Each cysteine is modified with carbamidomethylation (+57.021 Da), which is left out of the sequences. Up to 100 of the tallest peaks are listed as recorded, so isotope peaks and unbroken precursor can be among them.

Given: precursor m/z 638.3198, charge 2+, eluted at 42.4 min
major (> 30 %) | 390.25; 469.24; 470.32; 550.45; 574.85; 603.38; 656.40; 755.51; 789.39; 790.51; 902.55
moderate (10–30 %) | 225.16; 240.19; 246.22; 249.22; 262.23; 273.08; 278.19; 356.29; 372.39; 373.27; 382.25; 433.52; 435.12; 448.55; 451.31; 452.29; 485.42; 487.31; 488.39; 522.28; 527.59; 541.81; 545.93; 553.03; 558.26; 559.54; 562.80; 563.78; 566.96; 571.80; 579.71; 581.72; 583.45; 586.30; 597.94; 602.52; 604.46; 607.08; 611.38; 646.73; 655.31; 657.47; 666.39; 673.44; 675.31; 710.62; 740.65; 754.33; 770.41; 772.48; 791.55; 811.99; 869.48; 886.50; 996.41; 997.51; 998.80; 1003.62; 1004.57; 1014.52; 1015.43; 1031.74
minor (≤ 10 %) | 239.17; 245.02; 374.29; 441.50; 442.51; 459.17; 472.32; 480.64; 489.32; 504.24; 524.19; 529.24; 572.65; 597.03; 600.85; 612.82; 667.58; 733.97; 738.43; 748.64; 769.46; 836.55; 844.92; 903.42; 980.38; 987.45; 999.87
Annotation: 262.23 = y2, 390.25 = y3, 489.32 = y4, 603.38 = y5, 789.39 = y6, 902.55 = y7, 1003.62 = y8, 273.08 = b3, 487.31 = b5, 673.44 = b6, 886.50 = b8, 1014.52 = b9, 373.27 = y3-NH3, 472.32 = y4-NH3, 356.29 = b4-H2O, 469.24 = b5-H2O, 656.40 = b6-NH3, 769.46 = b7-H2O, 770.41 = b7-NH3, 869.48 = b8-NH3, 997.51 = b9-NH3, 657.47 = b6-NH3 13C, 903.42 = y7 13C, 1004.57 = y8 13C, 1015.43 = b9 13C
Candidates, best first: {"SANTLWNVQKD": 0.99}
Modifications: none | Elemental formula: C55H86N16O19 | Calculated mass: 1274.6255 Da | Error: -0.4 ppm | Cleavages seen: 7 of 10 | Source protein: L-lactate dehydrogenase C chain (LDHC, Q9TSX5) | Residues: 319-329 | Species: Sus scrofa | Order taken from the database: S1-N3, K10-D11

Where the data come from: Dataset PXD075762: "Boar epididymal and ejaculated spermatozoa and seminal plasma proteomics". Origin (species): Sus scrofa domesticus. The sample: strain: Pietrain; material: ejaculated spermatozoa; health: mature fertile; fraction: gel band 19; extract: SDS extraction, SDS-PAGE in-gel tryptic digest. Digestion was done with trypsin. Setup: LTQ Orbitrap Velos, CID. Fragment masses are of low resolution, good to about 0.5 m/z.